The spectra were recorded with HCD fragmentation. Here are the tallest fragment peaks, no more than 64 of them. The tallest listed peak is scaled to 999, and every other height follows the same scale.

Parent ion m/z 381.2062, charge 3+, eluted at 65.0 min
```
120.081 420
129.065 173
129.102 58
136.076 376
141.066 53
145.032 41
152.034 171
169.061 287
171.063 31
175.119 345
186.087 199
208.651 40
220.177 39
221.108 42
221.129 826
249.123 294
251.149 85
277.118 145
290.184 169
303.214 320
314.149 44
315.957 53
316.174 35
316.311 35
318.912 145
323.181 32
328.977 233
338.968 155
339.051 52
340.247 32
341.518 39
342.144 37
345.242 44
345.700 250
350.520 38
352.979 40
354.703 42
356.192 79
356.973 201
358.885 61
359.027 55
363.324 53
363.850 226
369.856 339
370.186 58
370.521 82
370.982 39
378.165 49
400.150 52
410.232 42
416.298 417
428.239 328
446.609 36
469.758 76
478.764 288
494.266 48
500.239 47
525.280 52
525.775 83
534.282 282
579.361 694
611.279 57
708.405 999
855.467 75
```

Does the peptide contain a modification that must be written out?
The answer is no.

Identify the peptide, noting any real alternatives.
GQTFEYLKR
How sure: very strong
Other possibilities: none found

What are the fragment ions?
175.119 y1+ | 303.214 y2+ | 416.298 y3+ | 208.651 y3++ | 579.361 y4+ | 290.184 y4++ | 708.405 y5+ | 354.703 y5++ | 855.467 y6+ | 428.239 y6++ | 478.764 y7++ | 186.087 b2+ | 345.700 y5-H2O++ | 469.758 y7-H2O++ | 534.282 y8-NH3++ | 169.061 b2-NH3+ | 221.129 internal TF-CO | 249.123 internal TF | 277.118 internal FE | 378.165 internal TFE | 120.081 immonium F | 136.076 immonium Y

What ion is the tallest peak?
m/z 708.405 corresponds to y5+, i.e. the last 5 residues (EYLKR), charge 1+.

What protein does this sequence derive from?
VIP36-like protein (LMAN2L, Q9H0V9), residues 45 to 53.